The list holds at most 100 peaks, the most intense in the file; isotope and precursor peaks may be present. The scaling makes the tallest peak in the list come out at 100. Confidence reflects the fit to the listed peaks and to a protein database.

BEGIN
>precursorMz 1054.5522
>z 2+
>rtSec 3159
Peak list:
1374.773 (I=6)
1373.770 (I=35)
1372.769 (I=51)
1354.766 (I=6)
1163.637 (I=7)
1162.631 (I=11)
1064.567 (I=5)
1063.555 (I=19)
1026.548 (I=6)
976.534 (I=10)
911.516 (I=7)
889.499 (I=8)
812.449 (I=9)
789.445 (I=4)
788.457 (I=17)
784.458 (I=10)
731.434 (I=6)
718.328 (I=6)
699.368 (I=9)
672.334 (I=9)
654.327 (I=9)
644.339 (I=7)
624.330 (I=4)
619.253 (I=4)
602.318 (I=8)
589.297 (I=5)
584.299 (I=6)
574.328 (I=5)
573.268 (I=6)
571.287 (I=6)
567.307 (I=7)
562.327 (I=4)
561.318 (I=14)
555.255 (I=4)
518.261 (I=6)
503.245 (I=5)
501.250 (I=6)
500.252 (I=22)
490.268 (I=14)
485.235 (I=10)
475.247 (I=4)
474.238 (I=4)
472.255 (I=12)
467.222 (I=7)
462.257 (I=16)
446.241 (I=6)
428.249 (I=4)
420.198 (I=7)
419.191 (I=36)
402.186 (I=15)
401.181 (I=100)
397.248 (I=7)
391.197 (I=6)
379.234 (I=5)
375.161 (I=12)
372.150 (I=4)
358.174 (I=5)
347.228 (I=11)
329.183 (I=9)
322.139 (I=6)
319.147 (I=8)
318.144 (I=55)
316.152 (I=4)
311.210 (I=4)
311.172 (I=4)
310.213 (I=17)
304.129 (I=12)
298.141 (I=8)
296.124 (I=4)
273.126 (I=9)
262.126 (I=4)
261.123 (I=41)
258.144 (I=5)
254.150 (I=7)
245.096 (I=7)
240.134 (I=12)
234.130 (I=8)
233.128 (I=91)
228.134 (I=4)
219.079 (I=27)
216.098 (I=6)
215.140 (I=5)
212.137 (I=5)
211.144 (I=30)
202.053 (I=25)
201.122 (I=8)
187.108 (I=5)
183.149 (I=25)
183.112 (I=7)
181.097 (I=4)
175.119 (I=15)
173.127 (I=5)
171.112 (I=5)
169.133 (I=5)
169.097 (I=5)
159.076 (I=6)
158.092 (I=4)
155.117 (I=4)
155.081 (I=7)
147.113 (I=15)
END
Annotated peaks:
y1 147.113
b2-CH4SO 155.081
b2 219.079
y3 347.228
y4 462.257
y5 561.318
b6-CH4SO 573.268
b6-H2O 619.253
b7-CH4SO 672.334
b7-H2O 718.328
y7 731.434
y8 788.457
y9 889.499
y10 976.534
y11 1063.555
y11 isotope 1064.567
y12 1162.631
y12 isotope 1163.637
y14-H2O 1354.766
y14 1372.769
y14 isotope 1373.770
y14 2nd isotope 1374.773
Leading candidate: AM[Oxidation]PYGTVPIVSSTGGLVDTVK 99%
Calculated monoisotopic mass: 2107.0871 Da
Precursor error: +1.3 ppm
Explained intensity: 25%
Backbone bonds with an ion: 12 of 20
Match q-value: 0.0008
Observed mass: 2107.090 Da
Termini: one end was not made by the enzyme

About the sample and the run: The sample was digested using trypsin. Fragmented by HCD.